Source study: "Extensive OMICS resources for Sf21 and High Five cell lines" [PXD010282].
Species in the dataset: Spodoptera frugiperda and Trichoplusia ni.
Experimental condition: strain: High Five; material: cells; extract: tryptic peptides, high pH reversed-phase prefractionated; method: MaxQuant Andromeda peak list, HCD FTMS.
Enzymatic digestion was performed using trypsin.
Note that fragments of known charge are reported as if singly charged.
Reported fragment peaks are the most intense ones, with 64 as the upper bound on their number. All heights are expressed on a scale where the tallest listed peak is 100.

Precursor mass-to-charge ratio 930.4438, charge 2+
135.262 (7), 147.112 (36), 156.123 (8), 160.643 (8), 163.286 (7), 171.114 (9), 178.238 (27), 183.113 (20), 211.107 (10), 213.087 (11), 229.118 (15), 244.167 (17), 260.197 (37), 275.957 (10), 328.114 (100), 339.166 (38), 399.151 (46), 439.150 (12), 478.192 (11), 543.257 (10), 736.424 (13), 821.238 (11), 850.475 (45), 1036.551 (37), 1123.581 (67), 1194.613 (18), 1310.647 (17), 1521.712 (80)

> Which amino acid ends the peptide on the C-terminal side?
It is lysine (K).

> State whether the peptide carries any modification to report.
Yes, namely cyclisation to pyroglutamate on the N-terminus.

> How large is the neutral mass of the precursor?
Evaluating 2 × (m/z − 1.00728) gives 1858.873 Da.

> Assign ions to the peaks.
internal PDD (328.114), y13 (1521.712), y9 (1123.581), internal PDDA (399.151), y7 (850.475), b3 (339.166), y2 (260.197), y8 (1036.551), y1 (147.112), a2 (183.113), y10 (1194.613), y6 (736.424), internal PD (213.087), internal NSFE (478.192), b2 (211.107)

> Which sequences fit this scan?
[-17.0265]-QVQPDDASWNSFEILK - 0.99

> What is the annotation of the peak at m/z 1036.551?
Ion: y8. m/z: 1036.551. Corresponds to the last 8 residues (WNSFEILK), charge 1+.